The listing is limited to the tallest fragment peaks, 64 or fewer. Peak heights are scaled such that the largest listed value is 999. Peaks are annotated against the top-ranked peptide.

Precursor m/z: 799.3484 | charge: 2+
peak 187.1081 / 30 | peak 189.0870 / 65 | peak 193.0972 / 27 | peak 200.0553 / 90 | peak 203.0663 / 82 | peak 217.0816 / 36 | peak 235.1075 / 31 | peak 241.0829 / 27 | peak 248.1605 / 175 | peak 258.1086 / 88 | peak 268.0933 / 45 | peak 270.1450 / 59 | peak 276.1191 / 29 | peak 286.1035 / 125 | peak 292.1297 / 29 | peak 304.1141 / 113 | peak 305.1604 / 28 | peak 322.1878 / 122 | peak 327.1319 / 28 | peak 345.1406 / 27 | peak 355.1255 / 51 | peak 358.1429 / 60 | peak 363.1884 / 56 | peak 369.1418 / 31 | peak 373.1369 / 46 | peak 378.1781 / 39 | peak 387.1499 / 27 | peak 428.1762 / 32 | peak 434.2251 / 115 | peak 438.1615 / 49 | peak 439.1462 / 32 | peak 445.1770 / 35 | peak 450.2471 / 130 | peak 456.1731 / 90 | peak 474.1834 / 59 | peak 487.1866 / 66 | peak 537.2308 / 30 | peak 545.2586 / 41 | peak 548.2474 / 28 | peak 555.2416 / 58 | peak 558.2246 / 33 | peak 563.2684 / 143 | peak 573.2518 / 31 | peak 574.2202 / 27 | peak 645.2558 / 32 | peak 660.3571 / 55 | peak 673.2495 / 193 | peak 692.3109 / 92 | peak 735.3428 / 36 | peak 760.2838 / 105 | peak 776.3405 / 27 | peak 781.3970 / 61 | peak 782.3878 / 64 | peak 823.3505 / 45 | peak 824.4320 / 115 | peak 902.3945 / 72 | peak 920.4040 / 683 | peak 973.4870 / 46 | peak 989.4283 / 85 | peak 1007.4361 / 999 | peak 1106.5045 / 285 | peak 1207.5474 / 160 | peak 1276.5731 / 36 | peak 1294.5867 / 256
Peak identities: 248.1605 y2, 363.1884 y3, 434.2251 y4, 563.2684 y5, 692.3109 y6, 823.3505 y7, 920.4040 y8, 1007.4361 y9, 1106.5045 y10, 1207.5474 y11, 1294.5867 y12, 203.0663 b2, 304.1141 b3, 545.2586 y5-H2O, 902.3945 y8-H2O, 989.4283 y9-H2O, 1276.5731 y12-H2O, 286.1035 b3-H2O, 373.1369 b4-H2O, 474.1834 b5-H2O, 573.2518 b6-H2O, 276.1191 a3, 187.1081 int VS, 189.0870 int TS, 217.0816 int N[Deamidated]T, 358.1429 int PME, 445.1770 int SPME, 487.1866 int PMEE, 558.2246 int PMEEA, 673.2495 int PMEEAD
Call: SN[Deamidated]TSTVSPMEEADTK - high
PTMs: deamidation on N2
Organism: Saccharomyces cerevisiae
Order not shown by the fragments: S1-N2, T14-K15

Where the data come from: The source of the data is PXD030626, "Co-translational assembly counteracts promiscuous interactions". Origin (species): Saccharomyces cerevisiae. The protease used was trypsin. Note that the instrument was Orbitrap Fusion Lumos. Charge deconvolution was applied to those fragments whose charge was readable.